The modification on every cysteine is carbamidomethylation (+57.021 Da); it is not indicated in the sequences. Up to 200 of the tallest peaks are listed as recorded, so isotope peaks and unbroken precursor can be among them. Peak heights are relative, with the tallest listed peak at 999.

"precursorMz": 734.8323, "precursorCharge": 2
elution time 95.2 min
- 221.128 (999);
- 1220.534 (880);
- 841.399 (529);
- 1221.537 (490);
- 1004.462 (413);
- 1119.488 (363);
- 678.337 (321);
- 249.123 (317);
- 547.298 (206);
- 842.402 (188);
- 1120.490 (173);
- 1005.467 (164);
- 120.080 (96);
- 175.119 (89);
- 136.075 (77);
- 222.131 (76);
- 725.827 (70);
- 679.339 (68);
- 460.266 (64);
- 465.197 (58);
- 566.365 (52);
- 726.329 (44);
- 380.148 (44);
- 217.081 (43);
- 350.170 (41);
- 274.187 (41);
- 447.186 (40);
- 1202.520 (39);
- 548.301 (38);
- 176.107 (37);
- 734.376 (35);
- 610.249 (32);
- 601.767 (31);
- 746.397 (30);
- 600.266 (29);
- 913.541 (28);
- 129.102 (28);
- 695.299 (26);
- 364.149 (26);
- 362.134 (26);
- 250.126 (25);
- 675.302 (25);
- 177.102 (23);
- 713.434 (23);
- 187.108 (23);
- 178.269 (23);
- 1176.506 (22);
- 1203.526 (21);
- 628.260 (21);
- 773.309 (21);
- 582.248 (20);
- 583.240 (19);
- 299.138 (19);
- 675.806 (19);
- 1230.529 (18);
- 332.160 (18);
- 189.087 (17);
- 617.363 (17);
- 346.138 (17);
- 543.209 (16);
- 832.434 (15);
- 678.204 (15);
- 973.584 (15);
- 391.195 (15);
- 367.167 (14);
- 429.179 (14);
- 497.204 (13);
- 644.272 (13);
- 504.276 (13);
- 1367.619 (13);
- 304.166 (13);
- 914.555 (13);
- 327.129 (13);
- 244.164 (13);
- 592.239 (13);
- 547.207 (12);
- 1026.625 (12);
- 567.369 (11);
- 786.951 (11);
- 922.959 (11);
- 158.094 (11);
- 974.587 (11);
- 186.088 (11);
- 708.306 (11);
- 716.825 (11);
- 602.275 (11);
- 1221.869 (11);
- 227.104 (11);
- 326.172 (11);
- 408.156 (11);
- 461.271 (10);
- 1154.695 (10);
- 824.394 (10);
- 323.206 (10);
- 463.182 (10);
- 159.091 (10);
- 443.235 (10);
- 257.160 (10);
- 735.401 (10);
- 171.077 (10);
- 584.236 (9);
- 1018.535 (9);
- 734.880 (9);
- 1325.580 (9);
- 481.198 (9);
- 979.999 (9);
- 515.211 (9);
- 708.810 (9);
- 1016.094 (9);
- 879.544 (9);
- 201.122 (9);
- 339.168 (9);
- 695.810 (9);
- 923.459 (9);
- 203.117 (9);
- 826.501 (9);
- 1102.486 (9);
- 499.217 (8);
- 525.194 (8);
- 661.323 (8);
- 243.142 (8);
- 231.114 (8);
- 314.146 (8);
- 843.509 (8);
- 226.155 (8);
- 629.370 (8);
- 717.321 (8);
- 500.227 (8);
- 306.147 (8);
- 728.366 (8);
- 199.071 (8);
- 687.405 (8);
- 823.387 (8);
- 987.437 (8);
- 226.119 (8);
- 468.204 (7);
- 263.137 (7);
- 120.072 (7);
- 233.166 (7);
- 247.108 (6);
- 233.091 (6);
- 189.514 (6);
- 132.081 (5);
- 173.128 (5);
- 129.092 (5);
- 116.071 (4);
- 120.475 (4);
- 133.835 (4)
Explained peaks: 175.119: y1 +R | 274.187: y2 +V | 460.266: y3 +W | 547.298: y4 +S | 678.337: y5 +M | 841.399: y6 +Y | 1004.462: y7 +Y | 1119.488: y8 +D | 1220.534: y9 +T | 249.123: b2 +TF | 350.170: b3 +T | 465.197: b4 +D | 628.260: b5 +Y | 158.094: y1-NH3 | 257.160: y2-NH3 | 443.235: y3-NH3 | 823.387: y6-H2O | 987.437: y7-NH3 | 1202.520: y9-H2O | 601.767: y9-H2O++ | 675.302: y10-H2O++ | 231.114: b2-H2O | 332.160: b3-H2O | 447.186: b4-H2O | 610.249: b5-H2O | 773.309: b6-H2O | 221.128: a2 | 600.266: a5 | 725.827: prec-H2O++ | 189.087: int(TD-CO) | 199.071: int(TD-H2O) | 217.081: int(TD) | 346.138: int(FTD-H2O) | 364.149: int(FTD) | 543.209: int(TDYY) | 120.080: Imm-F | 136.075: Imm-Y | 159.091: Imm-W | 222.131: a2 13C | 250.126: b2 13C | 461.271: y3 13C | 548.301: y4 13C | 675.806: y10-H2O++ 13C | 679.339: y5 13C | 726.329: prec-H2O++ 13C | 842.402: y6 13C | 1005.467: y7 13C | 1120.490: y8 13C | 1203.526: y9-H2O 13C | 1221.537: y9 13C
Ranked matches:
1. TFTDYYMSWVR, probability 99%
Mass error: +0.5 ppm
Share of listed intensity explained: 83%
Peptide ends: one end was not made by the enzyme

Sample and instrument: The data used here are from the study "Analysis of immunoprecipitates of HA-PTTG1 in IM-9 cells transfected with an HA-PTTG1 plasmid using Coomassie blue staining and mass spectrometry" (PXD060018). Taxon: Homo sapiens. The protease here was trypsin. Mass spectrometer LTQ Orbitrap, fragmentation HCD.